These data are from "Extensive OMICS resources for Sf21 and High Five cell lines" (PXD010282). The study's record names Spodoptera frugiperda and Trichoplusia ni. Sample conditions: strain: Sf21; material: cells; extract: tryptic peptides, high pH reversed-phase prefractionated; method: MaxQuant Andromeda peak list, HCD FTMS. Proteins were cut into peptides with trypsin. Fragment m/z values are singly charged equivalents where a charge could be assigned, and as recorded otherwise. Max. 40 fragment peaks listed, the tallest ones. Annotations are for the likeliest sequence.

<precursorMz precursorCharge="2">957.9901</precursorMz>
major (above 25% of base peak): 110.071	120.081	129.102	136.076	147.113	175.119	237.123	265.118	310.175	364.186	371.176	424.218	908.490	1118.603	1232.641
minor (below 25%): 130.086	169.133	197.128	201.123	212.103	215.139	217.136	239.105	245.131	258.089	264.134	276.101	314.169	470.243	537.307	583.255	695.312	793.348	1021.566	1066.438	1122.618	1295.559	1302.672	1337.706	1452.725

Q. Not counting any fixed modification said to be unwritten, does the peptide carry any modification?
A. No modifications to list.

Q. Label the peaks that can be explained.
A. 147.113 is y(1) | 310.175 is y(2) | 424.218 is y(3) | 537.307 is y(4) | 908.490 is y(8) | 1021.566 is y(9) | 1122.618 is y(10) | 1337.706 is y(13) | 1452.725 is y(14) | 265.118 is b(2) | 364.186 is b(3) | 129.102 is y(1)-18 | 130.086 is y(1)-17 | 237.123 is a(2) | 197.128 is int TL-18 | 215.139 is int TL | 314.169 is int VVD | 136.076 is immonium Y

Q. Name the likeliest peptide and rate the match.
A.
1) TYVVDSGATLGSNLLNYK | 99%

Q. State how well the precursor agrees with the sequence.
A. Calc. m/z 957.9940, error -4.1 ppm.

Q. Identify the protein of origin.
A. protein-tyrosine-phosphatase (LOC118280195, A0A9R0F2S8, Spodoptera frugiperda), residues 779 to 796; it is shared, with other genes numbering 1.

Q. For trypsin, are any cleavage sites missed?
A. Zero.